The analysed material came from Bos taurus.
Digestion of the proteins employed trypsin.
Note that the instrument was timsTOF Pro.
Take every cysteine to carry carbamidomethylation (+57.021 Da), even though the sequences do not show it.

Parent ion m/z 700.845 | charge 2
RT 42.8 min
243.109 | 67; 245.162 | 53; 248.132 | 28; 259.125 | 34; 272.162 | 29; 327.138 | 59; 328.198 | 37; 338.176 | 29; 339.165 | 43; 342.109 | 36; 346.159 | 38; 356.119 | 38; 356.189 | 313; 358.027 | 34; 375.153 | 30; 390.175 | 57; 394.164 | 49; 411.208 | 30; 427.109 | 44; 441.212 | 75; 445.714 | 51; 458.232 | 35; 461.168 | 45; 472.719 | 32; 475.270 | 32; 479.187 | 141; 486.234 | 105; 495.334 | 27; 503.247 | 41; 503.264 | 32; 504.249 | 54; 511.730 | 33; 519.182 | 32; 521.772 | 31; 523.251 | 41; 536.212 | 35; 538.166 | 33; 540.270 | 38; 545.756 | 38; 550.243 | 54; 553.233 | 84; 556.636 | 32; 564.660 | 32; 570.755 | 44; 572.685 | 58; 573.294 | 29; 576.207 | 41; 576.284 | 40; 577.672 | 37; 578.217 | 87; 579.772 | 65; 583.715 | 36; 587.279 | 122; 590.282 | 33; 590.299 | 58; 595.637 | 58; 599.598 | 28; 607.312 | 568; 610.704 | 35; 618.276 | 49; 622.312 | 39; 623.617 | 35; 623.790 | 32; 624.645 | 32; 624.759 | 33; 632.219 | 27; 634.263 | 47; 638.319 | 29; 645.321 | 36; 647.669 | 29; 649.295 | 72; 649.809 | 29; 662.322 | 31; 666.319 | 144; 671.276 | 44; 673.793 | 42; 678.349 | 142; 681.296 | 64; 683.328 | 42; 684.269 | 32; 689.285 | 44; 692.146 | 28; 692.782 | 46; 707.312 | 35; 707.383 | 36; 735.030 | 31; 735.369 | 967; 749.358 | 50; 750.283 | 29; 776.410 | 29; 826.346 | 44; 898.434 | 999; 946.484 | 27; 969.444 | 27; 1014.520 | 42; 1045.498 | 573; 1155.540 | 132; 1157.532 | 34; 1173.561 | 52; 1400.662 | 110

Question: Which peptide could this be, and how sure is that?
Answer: INQFYGAPTAYR 99%

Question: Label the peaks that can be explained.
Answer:
338.176: y2
607.312: y5
678.349: y6
735.369: y7
898.434: y8
1045.498: y9
523.251: y9^2
1173.561: y10
587.279: y10^2
356.189: b3
503.264: b4
666.319: b5
590.282: y5-NH3
441.212: y8-NH3^2
1155.540: y10-H2O
339.165: b3-NH3
486.234: b4-NH3
649.295: b5-NH3
328.198: a3
638.319: a5
390.175: int NQF
553.233: int NQFY

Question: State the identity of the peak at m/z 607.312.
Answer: The ion y5 gives the peak at m/z 607.312; it corresponds to the last 5 residues (PTAYR), charge 1+.

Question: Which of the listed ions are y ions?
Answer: y2, y5, y6, y7, y8, y9 and y10.

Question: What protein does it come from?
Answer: Acetyl-coenzyme A synthetase (ACSS1, A4FUC5), residues 367 to 378 (not unique: other genes encoding it, 1).

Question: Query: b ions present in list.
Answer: b3, b4 and b5.